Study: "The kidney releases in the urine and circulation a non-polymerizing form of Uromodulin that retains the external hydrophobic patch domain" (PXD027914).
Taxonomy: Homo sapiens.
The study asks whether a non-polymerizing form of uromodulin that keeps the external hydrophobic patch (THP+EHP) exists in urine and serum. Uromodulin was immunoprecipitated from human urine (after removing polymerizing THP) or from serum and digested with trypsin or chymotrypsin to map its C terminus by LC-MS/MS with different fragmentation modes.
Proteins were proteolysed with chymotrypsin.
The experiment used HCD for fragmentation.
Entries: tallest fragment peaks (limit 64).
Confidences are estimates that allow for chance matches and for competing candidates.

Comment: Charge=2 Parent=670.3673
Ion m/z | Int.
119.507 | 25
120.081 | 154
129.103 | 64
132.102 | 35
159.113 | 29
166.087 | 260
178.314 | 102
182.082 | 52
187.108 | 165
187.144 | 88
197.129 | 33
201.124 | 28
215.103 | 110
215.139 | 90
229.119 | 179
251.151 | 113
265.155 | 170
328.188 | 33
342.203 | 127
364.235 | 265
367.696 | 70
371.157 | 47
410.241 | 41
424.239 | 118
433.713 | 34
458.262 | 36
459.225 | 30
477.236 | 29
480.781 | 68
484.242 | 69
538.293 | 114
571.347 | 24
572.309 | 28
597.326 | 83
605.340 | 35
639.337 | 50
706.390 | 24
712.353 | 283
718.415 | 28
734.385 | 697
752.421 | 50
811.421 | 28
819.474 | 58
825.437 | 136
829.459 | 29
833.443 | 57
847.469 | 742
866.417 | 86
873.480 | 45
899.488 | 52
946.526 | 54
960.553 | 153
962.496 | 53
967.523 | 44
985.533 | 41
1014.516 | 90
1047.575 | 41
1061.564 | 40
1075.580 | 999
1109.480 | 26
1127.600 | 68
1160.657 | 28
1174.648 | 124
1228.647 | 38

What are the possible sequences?
#1 IHLPSGEILDVF: high

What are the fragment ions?
120.081 -> imm. F, 166.087 -> y(1), 187.108 -> int(DV-28), 201.124 -> int(LD-28), 215.103 -> int(DV), 229.119 -> int(LD), 251.151 -> b(2), 265.155 -> y(2), 328.188 -> int(LDV), 342.203 -> int(ILD), 364.235 -> b(3), 367.696 -> b(7)(2+), 371.157 -> int(PSGE), 424.239 -> b(8)(2+), 480.781 -> b(9)(2+), 484.242 -> int(PSGEI), 538.293 -> b(10)(2+), 597.326 -> int(PSGEIL), 605.340 -> b(6), 706.390 -> a(7), 734.385 -> b(7), 819.474 -> a(8), 829.459 -> b(8)-18, 847.469 -> b(8), 960.553 -> b(9), 1075.580 -> b(10), 1174.648 -> b(11)

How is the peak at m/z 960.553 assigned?
The annotation at m/z 960.553 is b(9), which stands for the first 9 residues (IHLPSGEIL), charge 1+.

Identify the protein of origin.
Cytoplasmic aconitate hydratase (ACO1, P21399), residues 742 to 753.